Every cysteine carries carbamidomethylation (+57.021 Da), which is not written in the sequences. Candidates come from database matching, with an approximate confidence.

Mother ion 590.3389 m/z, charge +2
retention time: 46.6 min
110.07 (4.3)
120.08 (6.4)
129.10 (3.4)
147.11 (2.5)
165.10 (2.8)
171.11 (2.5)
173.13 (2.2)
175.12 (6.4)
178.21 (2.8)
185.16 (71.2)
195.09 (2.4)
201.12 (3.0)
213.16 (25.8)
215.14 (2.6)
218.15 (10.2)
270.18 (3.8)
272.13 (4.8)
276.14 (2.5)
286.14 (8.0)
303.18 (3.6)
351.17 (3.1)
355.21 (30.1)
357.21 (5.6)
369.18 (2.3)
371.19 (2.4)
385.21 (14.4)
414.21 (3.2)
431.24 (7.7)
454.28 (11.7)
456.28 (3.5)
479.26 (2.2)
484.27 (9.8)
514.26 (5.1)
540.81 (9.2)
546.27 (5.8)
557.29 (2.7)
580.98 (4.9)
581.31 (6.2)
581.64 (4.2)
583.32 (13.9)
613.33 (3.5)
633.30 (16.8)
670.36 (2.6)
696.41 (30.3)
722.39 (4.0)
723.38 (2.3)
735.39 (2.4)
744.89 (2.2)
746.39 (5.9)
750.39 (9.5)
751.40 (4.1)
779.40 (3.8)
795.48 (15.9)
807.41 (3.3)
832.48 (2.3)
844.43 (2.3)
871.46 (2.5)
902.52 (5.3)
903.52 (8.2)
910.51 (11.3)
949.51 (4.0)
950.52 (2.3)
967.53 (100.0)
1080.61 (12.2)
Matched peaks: no ion series assigned
Sequences that fit: unassigned
Neutral mass: 1178.663 Da

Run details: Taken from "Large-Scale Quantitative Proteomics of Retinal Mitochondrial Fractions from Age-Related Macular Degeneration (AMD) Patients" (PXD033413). The sample is from Homo sapiens. Recorded for this sample: material: retinal pigment epithelium, organelle-enriched fraction; clinical group: early AMD (Minnesota Grading System stage 2). The peptides come from proteins digested with trypsin. Acquisition was done on Orbitrap Fusion Lumos.